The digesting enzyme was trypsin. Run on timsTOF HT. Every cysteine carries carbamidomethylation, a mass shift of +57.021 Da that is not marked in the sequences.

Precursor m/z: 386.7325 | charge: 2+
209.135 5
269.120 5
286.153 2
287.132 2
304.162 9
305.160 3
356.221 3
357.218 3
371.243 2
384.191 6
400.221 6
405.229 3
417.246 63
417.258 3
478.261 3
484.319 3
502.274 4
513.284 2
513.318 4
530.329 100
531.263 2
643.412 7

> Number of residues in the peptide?
The peptide has 7 residues.

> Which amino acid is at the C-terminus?
That is lysine (K).

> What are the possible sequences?
ELIGNVK 0.90

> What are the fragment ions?
530.329 y5, 417.246 y4, 643.412 y6, 400.221 y4-NH3, 356.221 b3

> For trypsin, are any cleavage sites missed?
Zero.

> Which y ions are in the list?
y4, y5 and y6.

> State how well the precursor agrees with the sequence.
Calculated m/z: 386.7318; error: +1.8 ppm.

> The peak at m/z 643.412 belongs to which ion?
m/z 643.412 = y6; the last 6 residues (LIGNVK), charge 1+.